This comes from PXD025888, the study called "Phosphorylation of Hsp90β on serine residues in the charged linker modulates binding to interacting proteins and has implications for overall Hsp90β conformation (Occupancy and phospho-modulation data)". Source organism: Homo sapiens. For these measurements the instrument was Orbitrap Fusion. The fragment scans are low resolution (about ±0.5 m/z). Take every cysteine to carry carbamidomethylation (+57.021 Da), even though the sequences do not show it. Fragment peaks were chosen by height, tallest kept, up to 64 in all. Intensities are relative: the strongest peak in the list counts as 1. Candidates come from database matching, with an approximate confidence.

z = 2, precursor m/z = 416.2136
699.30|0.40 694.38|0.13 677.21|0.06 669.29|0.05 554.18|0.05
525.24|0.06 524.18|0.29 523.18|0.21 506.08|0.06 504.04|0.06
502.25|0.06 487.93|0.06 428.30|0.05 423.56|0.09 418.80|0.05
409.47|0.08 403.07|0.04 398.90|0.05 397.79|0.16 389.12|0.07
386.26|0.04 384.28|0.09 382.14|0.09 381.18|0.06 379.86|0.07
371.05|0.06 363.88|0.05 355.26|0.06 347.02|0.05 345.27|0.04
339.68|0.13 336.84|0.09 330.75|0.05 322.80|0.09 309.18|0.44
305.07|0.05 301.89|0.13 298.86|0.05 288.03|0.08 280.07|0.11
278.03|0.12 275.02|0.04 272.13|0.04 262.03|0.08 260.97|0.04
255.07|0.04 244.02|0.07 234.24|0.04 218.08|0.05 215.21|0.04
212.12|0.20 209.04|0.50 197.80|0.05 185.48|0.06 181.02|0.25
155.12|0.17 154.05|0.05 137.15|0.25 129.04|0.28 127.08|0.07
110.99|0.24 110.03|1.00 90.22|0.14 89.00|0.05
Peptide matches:
1. HAAENPGK[Label:13C(6)15N(2)] [99%]
Modified residues: a heavy SILAC label on K8
Monoisotopic mass: 830.4126 Da
Precursor error: +0.0 ppm
Share of listed intensity explained: 32%
Bond coverage: 6 of 7
Taxon: Homo sapiens
Measured neutral mass: 830.413 Da
Peak identities: 137.15: y1-H2O, 155.12: y1, 181.02: a2, 209.04: b2, 212.12: y2, 262.03: b3-H2O or b5++, 280.07: b3, 309.18: y3, 381.18: a4, 506.08: b5-NH3, 523.18: b5, 694.38: y7